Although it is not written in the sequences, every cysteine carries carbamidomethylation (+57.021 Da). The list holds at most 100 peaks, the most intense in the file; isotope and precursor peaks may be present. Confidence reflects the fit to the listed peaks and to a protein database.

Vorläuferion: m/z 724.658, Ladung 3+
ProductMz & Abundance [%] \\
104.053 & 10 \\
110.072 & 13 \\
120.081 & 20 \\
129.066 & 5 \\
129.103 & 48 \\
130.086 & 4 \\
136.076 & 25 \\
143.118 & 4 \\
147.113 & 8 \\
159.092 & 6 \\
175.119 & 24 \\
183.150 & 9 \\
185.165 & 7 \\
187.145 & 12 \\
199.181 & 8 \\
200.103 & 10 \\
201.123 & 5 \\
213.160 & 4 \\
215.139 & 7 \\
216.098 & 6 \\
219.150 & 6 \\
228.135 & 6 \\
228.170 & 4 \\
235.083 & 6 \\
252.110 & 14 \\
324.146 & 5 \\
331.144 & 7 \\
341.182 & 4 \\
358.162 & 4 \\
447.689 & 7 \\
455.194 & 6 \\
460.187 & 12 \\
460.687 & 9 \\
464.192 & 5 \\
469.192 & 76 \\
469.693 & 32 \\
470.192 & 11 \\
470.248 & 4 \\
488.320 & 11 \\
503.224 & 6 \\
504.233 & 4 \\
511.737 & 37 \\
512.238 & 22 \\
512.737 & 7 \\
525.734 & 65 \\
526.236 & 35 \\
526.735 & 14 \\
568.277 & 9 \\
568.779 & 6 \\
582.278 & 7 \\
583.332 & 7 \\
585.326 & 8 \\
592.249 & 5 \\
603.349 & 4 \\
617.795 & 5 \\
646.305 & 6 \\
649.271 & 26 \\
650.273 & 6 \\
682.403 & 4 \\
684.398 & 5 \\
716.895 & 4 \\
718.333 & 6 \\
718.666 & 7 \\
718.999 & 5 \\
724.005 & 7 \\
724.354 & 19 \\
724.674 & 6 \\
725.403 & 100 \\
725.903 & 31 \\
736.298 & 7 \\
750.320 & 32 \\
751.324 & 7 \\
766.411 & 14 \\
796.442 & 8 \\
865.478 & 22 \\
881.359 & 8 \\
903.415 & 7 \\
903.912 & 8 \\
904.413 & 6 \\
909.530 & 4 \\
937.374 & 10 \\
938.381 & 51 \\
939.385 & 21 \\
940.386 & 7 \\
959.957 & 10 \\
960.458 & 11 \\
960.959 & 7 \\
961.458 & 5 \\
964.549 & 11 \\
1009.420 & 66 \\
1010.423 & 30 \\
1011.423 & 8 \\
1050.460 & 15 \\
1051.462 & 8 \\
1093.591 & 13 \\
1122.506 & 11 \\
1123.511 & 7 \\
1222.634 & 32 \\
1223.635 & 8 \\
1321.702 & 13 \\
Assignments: y(1) +R = 175.119, y(3) +CE = 464.192, y(4) +Q = 592.249, y(5) +G = 649.271, y(6) +T = 750.320, y(7) +M = 881.359, y(8) +G = 938.381, y(9) +A = 1009.420, y(10) +I = 1122.506, b(2) +(+43.01)-GV = 200.103, b(3) +M = 331.144, b(6) +MHH = 736.298, b(8) +SN = 937.374, b(8)(2+) = 469.192, b(9) +L = 1050.460, b(9)(2+) = 525.734, b(10)(2+) +I = 582.278, b(11)(2+) +A = 617.795, b(12)(2+) +G = 646.305, b(8)-18(2+) = 460.187, int AG = 129.066, int NL = 228.135, immonium M = 104.053, immonium H = 110.072, b(8)-18(2+) 13C = 460.687, b(8)(2+) 13C = 469.693, b(8)(2+) 13C2 = 470.192, b(9)(2+) 13C = 526.236, b(9)(2+) 13C2 = 526.735, y(5) 13C = 650.273, y(6) 13C = 751.324, y(8) 13C = 939.385, y(8) 13C2 = 940.386, y(9) 13C = 1010.423, y(9) 13C2 = 1011.423, b(9) 13C = 1051.462, y(10) 13C = 1123.511
Best candidate: (+43.01)-GVMMHHSNLIAGMTGQCER (confidence 0.99)
Calculated mass: 2170.9493 Da
Bonds covered: 13 of 18
Protein: Long-chain-fatty-acid--CoA ligase 4 (ACSL4, O60488)
Protein positions: 287-305
Species: Homo sapiens
Observed mass: 2170.952 Da
Order taken from the database: G1-V2, M4-H6, S7-N8, C17-E18

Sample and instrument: This sample is of Homo sapiens origin. The proteins had been digested by trypsin. Fragmented using HCD.